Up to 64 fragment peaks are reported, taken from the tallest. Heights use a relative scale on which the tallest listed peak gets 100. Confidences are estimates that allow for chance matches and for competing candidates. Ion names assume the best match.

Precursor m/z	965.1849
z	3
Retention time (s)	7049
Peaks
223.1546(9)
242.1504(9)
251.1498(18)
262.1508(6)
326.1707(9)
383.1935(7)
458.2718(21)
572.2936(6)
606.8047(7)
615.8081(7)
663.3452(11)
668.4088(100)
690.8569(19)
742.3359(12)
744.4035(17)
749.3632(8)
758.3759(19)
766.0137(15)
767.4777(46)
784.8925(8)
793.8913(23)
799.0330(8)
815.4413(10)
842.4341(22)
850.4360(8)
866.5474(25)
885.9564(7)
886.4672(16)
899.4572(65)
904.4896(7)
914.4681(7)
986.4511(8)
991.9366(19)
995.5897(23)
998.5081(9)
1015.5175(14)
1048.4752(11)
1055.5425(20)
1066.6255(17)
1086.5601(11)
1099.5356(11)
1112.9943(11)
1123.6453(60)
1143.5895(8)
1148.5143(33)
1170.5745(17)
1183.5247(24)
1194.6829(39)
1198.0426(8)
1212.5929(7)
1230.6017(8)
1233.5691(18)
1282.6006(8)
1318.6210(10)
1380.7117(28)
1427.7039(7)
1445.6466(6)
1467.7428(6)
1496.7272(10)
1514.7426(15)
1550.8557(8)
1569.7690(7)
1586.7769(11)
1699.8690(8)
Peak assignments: y2 +SR 262.1508, y4 +PV 458.2718, y6 +PL 668.4088, y7 +V 767.4777, y8 +V 866.5474, y9 +E 995.5897, y10 +A 1066.6255, y11 +G 1123.6453, y12 +A 1194.6829, y16 1550.8557, y19++ +GSI 904.4896, b2 +HI 251.1498, b7 744.4035, b8 +A 815.4413, b10 +AE 1015.5175, b11 +A 1086.5601, b12 +G 1143.5895, b12++ 572.2936, b13 +S 1230.6017, b13++ 615.8081, b16++ +IDG 758.3759, b17 +A 1586.7769, b17++ 793.8913, b18 +I 1699.8690, b18++ 850.4360, b19++ +A 885.9564, b20++ +G 914.4681, b13-H2O 1212.5929, b13-H2O++ 606.8047, b14-H2O++ 663.3452, b16-H2O++ 749.3632, b17-H2O++ 784.8925, a2 223.1546, internal-AVA 242.1504
Top candidate: HIPEPAVAAEAGSIDGAIAGAEVVPLPVSR
How sure: confident
Calculated mass: 2892.5345 Da
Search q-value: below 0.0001
Precursor neutral mass: 2892.533 Da
Order not fixed by the main ion series: H1-I2, P3-V7, A9-E10, D15-G16, P25-L26, P27-V28, S29-R30
Likely interfering peptide: AGAMNAAYHVLGGTLSPLDGVGPDDLNIR, charge 3, m/z 965.49; its peaks: y7 842.4341, y8 899.4572, b10 986.4511, y10 1055.5425, b11 1099.5356, y11 1170.5745, y13 1380.7117, b15 1427.7039, y14 1467.7428, b16 1514.7426

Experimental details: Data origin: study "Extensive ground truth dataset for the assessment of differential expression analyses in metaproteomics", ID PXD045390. Proteolysis was carried out with trypsin. How were the spectra acquired? On Orbitrap Exploris 480, using HCD.